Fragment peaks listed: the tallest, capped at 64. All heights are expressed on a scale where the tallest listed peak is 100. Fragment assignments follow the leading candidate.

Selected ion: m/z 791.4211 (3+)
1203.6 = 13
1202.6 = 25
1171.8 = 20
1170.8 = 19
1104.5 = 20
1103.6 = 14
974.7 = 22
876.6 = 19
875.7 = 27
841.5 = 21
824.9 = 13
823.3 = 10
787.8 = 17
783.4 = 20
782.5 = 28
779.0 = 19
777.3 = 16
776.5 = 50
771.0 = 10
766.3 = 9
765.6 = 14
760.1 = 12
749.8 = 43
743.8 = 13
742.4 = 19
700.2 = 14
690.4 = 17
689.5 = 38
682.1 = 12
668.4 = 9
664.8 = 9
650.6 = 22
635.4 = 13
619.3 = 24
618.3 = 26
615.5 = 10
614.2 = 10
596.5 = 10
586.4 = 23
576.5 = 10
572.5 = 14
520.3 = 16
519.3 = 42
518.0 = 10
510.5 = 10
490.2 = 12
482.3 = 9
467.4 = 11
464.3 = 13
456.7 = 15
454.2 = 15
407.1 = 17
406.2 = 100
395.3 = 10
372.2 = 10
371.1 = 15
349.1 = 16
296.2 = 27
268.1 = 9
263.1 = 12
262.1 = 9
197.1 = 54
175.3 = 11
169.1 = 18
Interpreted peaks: y_2 = 262.1, y_3 = 349.1, y_4 = 406.2, y_5 = 519.3, y_6 = 618.3, y_7 = 689.5, y_8 = 776.5, y_10 = 974.7, y_12 = 1170.8, y_13²⁺ = 635.4, b_7 = 742.4, b_8 = 841.5, b_10 = 1103.6, b_11 = 1202.6, b_12²⁺ = 650.6, b_13²⁺ = 700.2, b_14²⁺ = 749.8, b_2-NH3 = 169.1, y_1 or y_3²⁺ = 175.3, y_4 iso1 = 407.1, y_5 iso1 = 520.3, y_7 iso1 = 690.4, y_8 iso1 = 777.3, b_11 iso1 = 1203.6
Top candidate: NAADLEQVFDVPVVVSAVLGSSR (secure, 99%)
Modifications: none; Calculated monoisotopic mass: 2371.2383 Da; Explained intensity: 49%; Backbone bonds with an ion: 14 of 22; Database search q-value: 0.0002; From protein: Flagellar motor switch protein FliN (fliY, A0A1S1NV60); Measured neutral mass: 2371.241 Da; Order not fixed by the main ion series: N1-Q7, F9-D10, S22-R23

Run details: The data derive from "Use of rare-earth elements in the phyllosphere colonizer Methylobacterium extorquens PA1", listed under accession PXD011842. The sample under study is from Methylorubrum extorquens PA1. Conditions of this sample: strain: PA1; material: bacterial cells. Protease: trypsin. Instrument: Orbitrap Fusion; fragmentation: HCD. The fragment scans are low resolution (about ±0.5 m/z).